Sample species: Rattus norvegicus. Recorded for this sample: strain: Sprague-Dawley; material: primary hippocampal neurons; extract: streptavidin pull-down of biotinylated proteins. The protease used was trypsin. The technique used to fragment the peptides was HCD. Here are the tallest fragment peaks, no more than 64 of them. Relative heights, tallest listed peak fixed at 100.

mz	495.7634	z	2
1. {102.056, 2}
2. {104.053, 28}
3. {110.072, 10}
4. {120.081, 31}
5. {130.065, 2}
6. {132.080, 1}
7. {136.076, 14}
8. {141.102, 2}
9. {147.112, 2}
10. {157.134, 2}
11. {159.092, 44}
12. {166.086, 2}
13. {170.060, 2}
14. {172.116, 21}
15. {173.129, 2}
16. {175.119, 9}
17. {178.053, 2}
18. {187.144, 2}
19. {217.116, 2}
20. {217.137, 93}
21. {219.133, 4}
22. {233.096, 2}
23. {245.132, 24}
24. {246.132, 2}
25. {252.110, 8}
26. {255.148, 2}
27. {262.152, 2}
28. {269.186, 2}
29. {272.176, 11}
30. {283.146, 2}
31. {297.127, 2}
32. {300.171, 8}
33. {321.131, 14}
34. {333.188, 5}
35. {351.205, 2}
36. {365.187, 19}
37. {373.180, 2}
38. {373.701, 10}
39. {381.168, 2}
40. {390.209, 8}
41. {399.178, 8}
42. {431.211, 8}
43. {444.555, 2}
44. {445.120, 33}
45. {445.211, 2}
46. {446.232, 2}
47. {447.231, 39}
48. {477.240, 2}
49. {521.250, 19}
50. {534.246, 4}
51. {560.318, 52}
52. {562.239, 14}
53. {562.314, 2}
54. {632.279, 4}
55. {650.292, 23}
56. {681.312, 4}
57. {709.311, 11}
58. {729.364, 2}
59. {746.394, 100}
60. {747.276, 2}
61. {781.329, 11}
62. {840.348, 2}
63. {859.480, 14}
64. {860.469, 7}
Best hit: MLWLNASR (prob. 0.99)
Molecular formula: C44H71N13O11S; Cleavages seen: 7 of 7; Organism: Rattus norvegicus
Ion assignments:
746.394  y6
217.137  a2
560.318  y5
159.092  immonium W
447.231  y4
104.053  immonium M
245.132  b2
365.187  y6-NH3^2
859.480  y7
272.176  int. LW-CO
373.701  y6^2
175.119  y1
431.211  b3
300.171  int. LW
333.188  y3
262.152  y2